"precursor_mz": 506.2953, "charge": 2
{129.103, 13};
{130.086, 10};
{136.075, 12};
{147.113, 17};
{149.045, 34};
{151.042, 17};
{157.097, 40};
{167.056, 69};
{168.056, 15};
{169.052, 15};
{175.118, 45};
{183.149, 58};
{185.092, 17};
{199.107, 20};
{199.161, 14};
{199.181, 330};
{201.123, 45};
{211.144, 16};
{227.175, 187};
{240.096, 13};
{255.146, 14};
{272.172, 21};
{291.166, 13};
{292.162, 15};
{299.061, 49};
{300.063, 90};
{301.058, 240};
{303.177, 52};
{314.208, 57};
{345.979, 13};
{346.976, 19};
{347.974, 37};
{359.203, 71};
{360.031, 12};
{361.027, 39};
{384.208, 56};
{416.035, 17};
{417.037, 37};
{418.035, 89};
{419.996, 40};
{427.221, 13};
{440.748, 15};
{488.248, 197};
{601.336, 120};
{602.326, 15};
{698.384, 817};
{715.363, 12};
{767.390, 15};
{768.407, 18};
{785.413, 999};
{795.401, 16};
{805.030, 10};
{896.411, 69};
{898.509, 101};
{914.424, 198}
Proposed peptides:
1. ILSPIESPR, probability 99%
PTMs: none; Chemical formula: C45H78N12O14; Mass error: +0.0 ppm; Explained intensity: 71%; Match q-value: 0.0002; Neutral mass: 1010.576 Da
Ion assignments: y1 175.118, y2 272.172, y3 359.203, y4 488.248, y5 601.336, y6 698.384, y7 785.413, y8 898.509, b2 227.175, b3 314.208, y2-NH3 255.146, y5-H2O++ 292.162, y7-H2O++ 384.208, y8-H2O++ 440.748, a2 199.181, internal SP-CO 157.097, internal PI-CO 183.149, internal SP 185.092, internal LS 201.123, internal PI 211.144, internal SPIE 427.221

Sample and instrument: Species in the dataset: Spodoptera frugiperda and Trichoplusia ni. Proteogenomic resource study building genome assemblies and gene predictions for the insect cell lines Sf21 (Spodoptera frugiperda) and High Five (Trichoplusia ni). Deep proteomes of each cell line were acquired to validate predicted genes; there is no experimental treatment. Experimental condition: strain: High Five; material: cells; extract: tryptic peptides, high pH reversed-phase prefractionated; method: MaxQuant Andromeda peak list, HCD FTMS. Proteolytic enzyme: trypsin. These are deconvoluted peaks, so an ion of higher charge, the precursor included, can appear at its 1+ m/z.